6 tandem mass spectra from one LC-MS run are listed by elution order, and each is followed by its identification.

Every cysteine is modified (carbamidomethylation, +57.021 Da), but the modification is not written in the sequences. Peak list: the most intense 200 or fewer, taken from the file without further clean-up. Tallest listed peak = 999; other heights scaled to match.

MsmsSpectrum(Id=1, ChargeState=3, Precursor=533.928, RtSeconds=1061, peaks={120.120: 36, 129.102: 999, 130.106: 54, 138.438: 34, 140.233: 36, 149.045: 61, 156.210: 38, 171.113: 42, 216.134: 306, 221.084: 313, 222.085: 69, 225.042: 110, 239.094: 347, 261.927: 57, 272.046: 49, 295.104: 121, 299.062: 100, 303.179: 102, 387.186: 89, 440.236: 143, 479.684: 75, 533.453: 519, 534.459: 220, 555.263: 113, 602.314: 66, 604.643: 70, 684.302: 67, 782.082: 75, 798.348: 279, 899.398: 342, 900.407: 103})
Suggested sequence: SKDASLVTNEDHQR, probability 99%
Modifications: none
Formula: C64H106N22O26
From protein: Centromere protein F (CENPF, P49454)
Peaks accounted for: 216.134 b2 | 303.179 y2 | 387.186 int. DASL | 440.236 y3 | 555.263 y4 | 602.314 b6 | 684.302 y5 | 798.348 y6 | 899.398 y7 | 900.407 y7 isotope

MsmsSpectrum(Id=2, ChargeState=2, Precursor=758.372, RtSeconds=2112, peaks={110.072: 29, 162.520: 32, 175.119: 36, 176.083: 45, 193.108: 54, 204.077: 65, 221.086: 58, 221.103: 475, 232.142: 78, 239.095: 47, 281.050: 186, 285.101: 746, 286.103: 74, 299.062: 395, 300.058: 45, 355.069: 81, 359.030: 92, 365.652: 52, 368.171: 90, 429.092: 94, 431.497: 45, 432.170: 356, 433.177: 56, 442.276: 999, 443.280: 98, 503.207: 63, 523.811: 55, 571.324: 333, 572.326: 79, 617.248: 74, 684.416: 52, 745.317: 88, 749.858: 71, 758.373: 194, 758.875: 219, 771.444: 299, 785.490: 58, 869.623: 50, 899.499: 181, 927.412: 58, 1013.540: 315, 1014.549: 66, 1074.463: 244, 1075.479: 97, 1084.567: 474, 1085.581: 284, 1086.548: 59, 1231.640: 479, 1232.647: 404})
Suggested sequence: M[+15.9949]HFANQSIEPLGR, probability 99%
Modifications: oxidation on M1
Formula: C65H102N20O20S
From protein: Cilia- and flagella-associated protein 36 (CFAP36, Q96G28)
Peaks accounted for: 110.072 immonium H | 175.119 y1 | 221.103 b2-CH4SO | 232.142 y2 | 285.101 b2 | 286.103 b2 isotope | 368.171 b3-CH4SO | 432.170 b3 | 433.177 b3 isotope | 442.276 y4 | 443.280 y4 isotope | 503.207 b4 | 571.324 y5 | 572.326 y5 isotope | 617.248 b5 | 684.416 y6 | 745.317 b6 | 749.858 precursor-NH3^2 | 758.373 precursor^2 | 758.875 precursor^2 isotope | 771.444 y7 | 899.499 y8 | 927.412 b8-H2O | 1013.540 y9 | 1014.549 y9 isotope | 1074.463 b9 | 1084.567 y10 | 1231.640 y11 | 1232.647 y11 isotope

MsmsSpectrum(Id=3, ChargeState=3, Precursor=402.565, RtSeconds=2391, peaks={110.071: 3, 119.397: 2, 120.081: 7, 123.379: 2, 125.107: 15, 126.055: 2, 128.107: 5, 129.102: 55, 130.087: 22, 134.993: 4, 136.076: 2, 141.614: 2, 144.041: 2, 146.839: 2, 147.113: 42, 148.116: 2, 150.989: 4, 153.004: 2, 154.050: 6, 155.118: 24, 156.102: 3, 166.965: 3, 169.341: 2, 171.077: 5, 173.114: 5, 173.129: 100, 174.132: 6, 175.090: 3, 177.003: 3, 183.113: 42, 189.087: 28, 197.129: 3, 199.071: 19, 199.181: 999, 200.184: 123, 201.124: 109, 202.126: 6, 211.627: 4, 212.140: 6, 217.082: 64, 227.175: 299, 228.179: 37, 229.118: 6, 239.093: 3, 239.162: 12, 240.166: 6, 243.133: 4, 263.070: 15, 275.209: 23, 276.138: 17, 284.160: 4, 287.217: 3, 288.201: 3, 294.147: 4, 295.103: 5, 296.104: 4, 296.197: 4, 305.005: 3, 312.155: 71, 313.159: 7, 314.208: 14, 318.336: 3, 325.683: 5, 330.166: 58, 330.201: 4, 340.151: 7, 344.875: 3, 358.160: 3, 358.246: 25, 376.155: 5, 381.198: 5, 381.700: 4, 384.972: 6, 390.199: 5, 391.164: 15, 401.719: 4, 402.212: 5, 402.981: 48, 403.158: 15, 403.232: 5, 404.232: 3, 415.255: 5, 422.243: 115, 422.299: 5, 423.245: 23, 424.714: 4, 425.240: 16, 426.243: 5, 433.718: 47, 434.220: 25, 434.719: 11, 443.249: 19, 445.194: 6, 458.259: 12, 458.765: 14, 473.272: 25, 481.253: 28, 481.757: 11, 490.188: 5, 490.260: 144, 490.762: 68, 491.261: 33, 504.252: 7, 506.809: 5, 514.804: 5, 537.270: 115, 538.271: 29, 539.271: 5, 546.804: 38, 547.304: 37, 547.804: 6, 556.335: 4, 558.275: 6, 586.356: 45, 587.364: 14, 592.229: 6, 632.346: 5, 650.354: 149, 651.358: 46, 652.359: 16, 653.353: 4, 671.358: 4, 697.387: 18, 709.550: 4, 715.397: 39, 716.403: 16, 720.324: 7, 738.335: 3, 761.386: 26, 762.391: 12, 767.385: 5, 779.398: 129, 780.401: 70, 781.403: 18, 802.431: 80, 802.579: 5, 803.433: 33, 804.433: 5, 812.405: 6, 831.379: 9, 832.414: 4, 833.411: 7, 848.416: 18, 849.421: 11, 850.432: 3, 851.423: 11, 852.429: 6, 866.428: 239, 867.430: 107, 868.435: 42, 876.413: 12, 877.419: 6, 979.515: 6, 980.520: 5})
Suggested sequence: LLLSELDM[+15.9949]KK, probability 99%
Modifications: oxidation on M8
Formula: C53H96N12O17S
From protein: Coiled-coil domain-containing protein 33 (CCDC33, Q8N5R6)
Peaks accounted for: 129.102 y1-H2O | 130.087 y1-NH3 | 147.113 y1 | 148.116 y1 isotope | 173.129 int. LS-CO | 174.132 int. LS-CO isotope | 183.113 int. LS-H2O | 189.087 int. SE-CO | 199.071 int. SE-H2O | 199.181 a2 | 200.184 a2 isotope | 201.124 int. LS | 202.126 int. LS isotope | 211.627 y3^2 | 217.082 int. SE | 227.175 b2 | 228.179 b2 isotope | 229.118 int. LD | 243.133 int. EL | 263.070 int. DM[+15.9949] | 275.209 y2 | 276.138 int. M[+15.9949]K | 296.197 int. LLS-H2O | 312.155 int. LSE-H2O | 313.159 int. LSE-H2O isotope | 314.208 int. LLS | 325.683 y5^2 | 330.166 int. LSE | 340.151 int. ELD-H2O | 358.160 int. ELD | 358.246 y3-CH4SO | 376.155 int. LDM[+15.9949] | 381.198 y6-H2O^2 | 381.700 y6-H2O^2 isotope | 390.199 y6^2 | 391.164 int. DM[+15.9949]K | 401.719 y7-CH4SO^2 | 404.232 y3-H2O | 422.243 y3 | 423.245 y3 isotope | 424.714 y7-H2O^2 | 433.718 y7^2 | 434.220 y7^2 isotope | 434.719 y7^2 2nd isotope | 443.249 int. LLSE | 445.194 int. SELD | 458.259 y8-CH4SO^2 | 473.272 y4-CH4SO | 481.253 y8-H2O^2 | 481.757 y8-H2O^2 isotope | 490.260 y8^2 | 490.762 y8^2 isotope | 491.261 y8^2 2nd isotope | 504.252 int. LDM[+15.9949]K | 514.804 y9-CH4SO^2 | 537.270 y4 | 538.271 y4 isotope | 539.271 y4 2nd isotope | 546.804 y9^2 | 547.304 y9^2 isotope | 547.804 y9^2 2nd isotope | 556.335 b5 | 586.356 y5-CH4SO | 587.364 y5-CH4SO isotope | 632.346 y5-H2O | 650.354 y5 | 651.358 y5 isotope | 652.359 y5 2nd isotope | 715.397 y6-CH4SO | 716.403 y6-CH4SO isotope | 761.386 y6-H2O | 762.391 y6-H2O isotope | 779.398 y6 | 780.401 y6 isotope | 781.403 y6 2nd isotope | 802.431 y7-CH4SO | 803.433 y7-CH4SO isotope | 804.433 y7-CH4SO 2nd isotope | 848.416 y7-H2O | 849.421 y7-H2O isotope | 850.432 y7-H2O 2nd isotope | 866.428 y7 | 867.430 y7 isotope | 868.435 y7 2nd isotope | 979.515 y8 | 980.520 y8 isotope

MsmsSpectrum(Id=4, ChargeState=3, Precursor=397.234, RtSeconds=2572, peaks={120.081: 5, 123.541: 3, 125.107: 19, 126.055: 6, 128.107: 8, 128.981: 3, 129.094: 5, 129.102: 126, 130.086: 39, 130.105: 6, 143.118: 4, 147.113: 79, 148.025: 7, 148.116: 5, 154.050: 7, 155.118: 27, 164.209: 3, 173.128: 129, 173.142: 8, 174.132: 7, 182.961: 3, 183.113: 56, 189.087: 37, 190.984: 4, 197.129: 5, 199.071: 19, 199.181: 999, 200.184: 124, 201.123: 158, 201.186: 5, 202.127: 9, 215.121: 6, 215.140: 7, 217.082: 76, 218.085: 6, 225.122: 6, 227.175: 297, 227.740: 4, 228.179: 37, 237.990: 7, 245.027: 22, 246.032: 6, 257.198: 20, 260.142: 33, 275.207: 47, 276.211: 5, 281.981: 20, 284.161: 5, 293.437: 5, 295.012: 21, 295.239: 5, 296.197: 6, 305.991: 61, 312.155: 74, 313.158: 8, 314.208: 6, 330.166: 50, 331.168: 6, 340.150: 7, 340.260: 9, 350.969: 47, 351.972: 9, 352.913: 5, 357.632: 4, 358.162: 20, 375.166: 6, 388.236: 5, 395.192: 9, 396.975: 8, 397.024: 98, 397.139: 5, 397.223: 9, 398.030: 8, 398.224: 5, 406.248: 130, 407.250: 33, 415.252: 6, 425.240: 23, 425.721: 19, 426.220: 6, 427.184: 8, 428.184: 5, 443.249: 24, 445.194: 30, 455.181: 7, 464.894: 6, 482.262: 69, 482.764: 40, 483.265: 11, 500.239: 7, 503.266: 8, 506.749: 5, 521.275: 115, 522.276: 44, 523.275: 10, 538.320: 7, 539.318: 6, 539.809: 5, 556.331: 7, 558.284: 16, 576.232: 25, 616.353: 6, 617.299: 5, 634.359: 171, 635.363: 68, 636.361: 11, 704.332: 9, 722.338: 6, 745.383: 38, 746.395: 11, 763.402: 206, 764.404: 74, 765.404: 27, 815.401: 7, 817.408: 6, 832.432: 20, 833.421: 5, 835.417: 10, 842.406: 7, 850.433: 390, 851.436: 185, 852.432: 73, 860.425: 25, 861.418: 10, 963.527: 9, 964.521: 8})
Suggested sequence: LLLSELDMKK, probability 99%
Modifications: none
Formula: C53H96N12O16S
From protein: Coiled-coil domain-containing protein 33 (CCDC33, Q8N5R6)
Peaks accounted for: 129.102 y1-H2O | 130.086 y1-NH3 | 130.105 y1-H2O isotope | 147.113 y1 | 148.116 y1 isotope | 173.128 int. LS-CO | 174.132 int. LS-CO isotope | 183.113 int. LS-H2O | 189.087 int. SE-CO | 199.071 int. SE-H2O | 199.181 a2 | 200.184 a2 isotope | 201.123 int. LS | 201.186 a2 2nd isotope | 202.127 int. LS isotope | 217.082 int. SE | 218.085 int. SE isotope | 227.175 b2 | 228.179 b2 isotope | 257.198 y2-H2O | 260.142 int. MK | 275.207 y2 | 276.211 y2 isotope | 296.197 int. LLS-H2O | 312.155 int. LSE-H2O | 313.158 int. LSE-H2O isotope | 314.208 int. LLS | 330.166 int. LSE | 331.168 int. LSE isotope | 340.150 int. ELD-H2O | 340.260 b3 | 358.162 int. ELD | 388.236 y3-H2O | 406.248 y3 | 407.250 y3 isotope | 425.721 y7^2 | 426.220 y7^2 isotope | 443.249 int. LLSE | 445.194 int. SELD | 482.262 y8^2 | 482.764 y8^2 isotope | 483.265 y8^2 2nd isotope | 503.266 y4-H2O | 521.275 y4 | 522.276 y4 isotope | 523.275 y4 2nd isotope | 538.320 b5-H2O | 556.331 b5 | 616.353 y5-H2O | 634.359 y5 | 635.363 y5 isotope | 636.361 y5 2nd isotope | 763.402 y6 | 764.404 y6 isotope | 765.404 y6 2nd isotope | 850.433 y7 | 851.436 y7 isotope | 852.432 y7 2nd isotope

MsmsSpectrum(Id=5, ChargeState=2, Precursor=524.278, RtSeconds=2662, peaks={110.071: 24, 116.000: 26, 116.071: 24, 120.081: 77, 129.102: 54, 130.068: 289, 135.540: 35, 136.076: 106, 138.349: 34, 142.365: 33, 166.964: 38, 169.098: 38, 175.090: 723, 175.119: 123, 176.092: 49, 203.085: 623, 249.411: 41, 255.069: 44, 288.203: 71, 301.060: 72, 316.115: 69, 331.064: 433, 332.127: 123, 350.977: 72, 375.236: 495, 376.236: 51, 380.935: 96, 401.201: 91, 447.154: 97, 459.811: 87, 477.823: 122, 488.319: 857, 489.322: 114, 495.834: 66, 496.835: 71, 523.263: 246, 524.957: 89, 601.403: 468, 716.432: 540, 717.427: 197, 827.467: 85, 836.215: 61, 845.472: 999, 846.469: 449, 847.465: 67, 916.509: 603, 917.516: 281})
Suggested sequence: MAEDILSLR, probability 99%
Modifications: none
Formula: C44H78N12O15S
From protein: Coiled-coil domain-containing protein 33 (CCDC33, Q8N5R6)
Peaks accounted for: 175.090 a2 | 175.119 y1 | 176.092 a2 isotope | 203.085 b2 | 288.203 y2 | 316.115 int. AED | 332.127 b3 | 375.236 y3 | 376.236 y3 isotope | 447.154 b4 | 488.319 y4 | 489.322 y4 isotope | 601.403 y5 | 716.432 y6 | 827.467 y7-H2O | 845.472 y7 | 846.469 y7 isotope | 916.509 y8 | 917.516 y8 isotope

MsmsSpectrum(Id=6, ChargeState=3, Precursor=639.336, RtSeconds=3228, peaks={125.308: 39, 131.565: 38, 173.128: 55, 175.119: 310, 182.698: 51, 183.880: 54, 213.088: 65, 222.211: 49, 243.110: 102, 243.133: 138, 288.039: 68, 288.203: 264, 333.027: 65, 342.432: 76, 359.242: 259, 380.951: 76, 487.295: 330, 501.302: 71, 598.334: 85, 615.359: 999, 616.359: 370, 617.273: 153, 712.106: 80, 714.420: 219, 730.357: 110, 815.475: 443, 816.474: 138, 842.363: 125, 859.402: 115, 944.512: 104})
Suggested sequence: NQNLM[+15.9949]LELETVQQALR, probability 99%
Modifications: oxidation on M5
Formula: C80H138N24O28S
From protein: Centromere protein F (CENPF, P49454)
Peaks accounted for: 175.119 y1 | 243.110 b2 | 243.133 int. LE | 288.203 y2 | 359.242 y3 | 487.295 y4 | 598.334 y5-NH3 | 615.359 y5 | 616.359 y5 isotope | 617.273 b5 | 714.420 y6 | 730.357 b6 | 815.475 y7 | 816.474 y7 isotope | 842.363 b7-NH3 | 859.402 b7 | 944.512 y8

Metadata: Sample species: Homo sapiens. Digested with trypsin. Which fragmentation method? HCD.